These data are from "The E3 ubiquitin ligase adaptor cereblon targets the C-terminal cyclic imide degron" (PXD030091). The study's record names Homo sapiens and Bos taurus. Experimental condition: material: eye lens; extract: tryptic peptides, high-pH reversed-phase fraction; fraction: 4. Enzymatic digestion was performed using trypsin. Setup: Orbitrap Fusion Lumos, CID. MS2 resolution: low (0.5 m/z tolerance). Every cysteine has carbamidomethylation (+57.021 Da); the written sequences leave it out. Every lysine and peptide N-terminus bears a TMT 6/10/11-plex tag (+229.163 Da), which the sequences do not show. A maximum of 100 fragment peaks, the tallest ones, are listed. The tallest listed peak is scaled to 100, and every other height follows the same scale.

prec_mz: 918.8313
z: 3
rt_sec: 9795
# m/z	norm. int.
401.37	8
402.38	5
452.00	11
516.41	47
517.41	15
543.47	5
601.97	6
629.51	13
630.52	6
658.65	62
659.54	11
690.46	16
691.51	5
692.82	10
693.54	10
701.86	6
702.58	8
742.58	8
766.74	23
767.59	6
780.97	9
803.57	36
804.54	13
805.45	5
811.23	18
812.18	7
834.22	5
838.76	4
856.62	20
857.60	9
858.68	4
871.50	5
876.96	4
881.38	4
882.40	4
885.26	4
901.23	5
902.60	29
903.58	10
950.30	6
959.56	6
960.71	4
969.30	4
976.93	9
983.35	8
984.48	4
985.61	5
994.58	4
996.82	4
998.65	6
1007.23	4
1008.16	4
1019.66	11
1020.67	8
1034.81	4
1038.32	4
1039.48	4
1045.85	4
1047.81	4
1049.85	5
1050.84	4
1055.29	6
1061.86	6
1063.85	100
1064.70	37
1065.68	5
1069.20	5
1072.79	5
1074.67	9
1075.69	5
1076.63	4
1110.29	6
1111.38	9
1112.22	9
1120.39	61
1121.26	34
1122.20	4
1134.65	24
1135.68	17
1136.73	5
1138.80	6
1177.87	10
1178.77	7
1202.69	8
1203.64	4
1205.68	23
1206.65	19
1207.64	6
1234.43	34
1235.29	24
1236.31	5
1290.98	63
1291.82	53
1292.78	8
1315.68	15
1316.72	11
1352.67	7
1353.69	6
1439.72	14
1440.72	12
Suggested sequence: GGQAFIVGDQISFADYNLLDLLR [90%]
Modifications: only the fixed ones; Monoisotopic mass: 2753.4591 Da; Error: +4.7 ppm; Matched intensity: 63%; Backbone bonds with an ion: 18 of 22; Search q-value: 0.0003
Matched peaks: 401.37 [y3+]; 452.00 [b7++]; 516.41 [y4+]; 517.41 [y4+ isotope]; 543.47 [b4+]; 629.51 [y5+]; 630.52 [y5+ isotope]; 658.65 [b11++]; 690.46 [b5+]; 691.51 [b5+ isotope]; 742.58 [y6+]; 803.57 [b6+]; 804.54 [b6+ isotope]; 811.23 [b14++]; 856.62 [y7+]; 857.60 [y7+ isotope]; 902.60 [b7+]; 903.58 [b7+ isotope]; 959.56 [b8+]; 960.71 [b8+ isotope]; 976.93 [y17++]; 1019.66 [y8+]; 1020.67 [y8+ isotope]; 1063.85 [b18++]; 1074.67 [b9+]; 1075.69 [b9+ isotope]; 1111.38 [b19-H2O++]; 1120.39 [b19++]; 1134.65 [y9+]; 1135.68 [y9+ isotope]; 1177.87 [b20++]; 1202.69 [b10+]; 1203.64 [b10+ isotope]; 1205.68 [y10+]; 1206.65 [y10+ isotope]; 1234.43 [b21++]; 1290.98 [b22++]; 1315.68 [b11+]; 1316.72 [b11+ isotope]; 1439.72 [y12+]; 1440.72 [y12+ isotope]